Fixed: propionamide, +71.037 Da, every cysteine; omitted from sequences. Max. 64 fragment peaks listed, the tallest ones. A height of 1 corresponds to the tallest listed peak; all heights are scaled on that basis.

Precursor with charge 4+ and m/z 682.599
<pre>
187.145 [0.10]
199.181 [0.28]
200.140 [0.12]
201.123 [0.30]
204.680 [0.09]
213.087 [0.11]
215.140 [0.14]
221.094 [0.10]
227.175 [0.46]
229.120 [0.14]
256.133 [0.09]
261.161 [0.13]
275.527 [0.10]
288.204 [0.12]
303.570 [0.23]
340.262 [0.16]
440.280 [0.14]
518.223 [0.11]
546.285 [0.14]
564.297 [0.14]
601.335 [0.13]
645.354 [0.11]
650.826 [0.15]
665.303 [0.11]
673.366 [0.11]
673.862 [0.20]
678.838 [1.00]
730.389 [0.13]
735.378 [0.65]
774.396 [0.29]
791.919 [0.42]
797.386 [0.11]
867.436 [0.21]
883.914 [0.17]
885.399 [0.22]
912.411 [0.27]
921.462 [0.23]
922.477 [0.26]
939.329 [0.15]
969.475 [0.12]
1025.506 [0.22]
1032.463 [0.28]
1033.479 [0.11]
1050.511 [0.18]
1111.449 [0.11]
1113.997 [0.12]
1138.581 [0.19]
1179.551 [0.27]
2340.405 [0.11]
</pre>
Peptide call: LAQENDVDFILLGGDLFHENKPSR
Conf.: probable, 90%
Mods: none
Calculated mass: 2726.3664 Da
Species: Bos taurus
Precursor neutral mass: 2726.367 Da
Peak identities:
y5: 601.34
y6: 730.39
y7: 867.44
y9²⁺: 564.30
y12²⁺: 678.84
y13²⁺: 735.38
y14²⁺: 791.92
b8: 885.40
b9: 1032.46

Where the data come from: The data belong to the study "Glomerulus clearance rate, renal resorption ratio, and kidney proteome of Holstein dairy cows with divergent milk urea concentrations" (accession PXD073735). Sample origin: Bos taurus. Conditions of this sample: strain: German Holstein; material: kidney cortex and medulla; medium: total mixed ration, 15% crude protein. Peptides were produced with trypsin as the protease. What were the spectra measured on? Q Exactive HF.